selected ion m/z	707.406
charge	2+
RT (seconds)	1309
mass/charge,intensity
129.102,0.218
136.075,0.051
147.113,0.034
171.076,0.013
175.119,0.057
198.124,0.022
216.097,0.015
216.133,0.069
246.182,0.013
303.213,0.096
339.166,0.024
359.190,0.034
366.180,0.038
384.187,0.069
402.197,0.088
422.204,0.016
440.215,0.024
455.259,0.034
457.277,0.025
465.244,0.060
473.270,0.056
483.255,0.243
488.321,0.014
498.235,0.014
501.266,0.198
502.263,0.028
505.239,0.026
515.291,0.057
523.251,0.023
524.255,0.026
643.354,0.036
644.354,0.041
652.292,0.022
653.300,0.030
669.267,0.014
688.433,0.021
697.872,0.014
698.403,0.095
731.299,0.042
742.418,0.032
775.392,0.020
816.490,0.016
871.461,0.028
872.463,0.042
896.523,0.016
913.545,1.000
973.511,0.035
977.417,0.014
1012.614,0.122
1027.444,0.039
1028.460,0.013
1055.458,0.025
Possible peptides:
1) EGSKVPQTVTLVR - almost certain
Matched intensity: 62%
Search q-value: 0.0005
Precursor neutral mass: 1412.797 Da
Residues the ladder does not order: E1-K4, T8-V9, T10-V12
Marked peaks: 175.119 is y(1), 488.321 is y(4), 688.433 is y(6), 816.490 is y(7), 913.545 is y(8), 457.277 is y(8)^2, 1012.614 is y(9), 402.197 is b(4), 501.266 is b(5), 896.523 is y(8)-17, 384.187 is b(4)-18, 483.255 is b(5)-18, 473.270 is a(5), 698.403 is precursor-18^2, 198.124 is internal SK-18, 216.133 is internal SK

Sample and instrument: Proteins were proteolysed with trypsin. These are HCD spectra.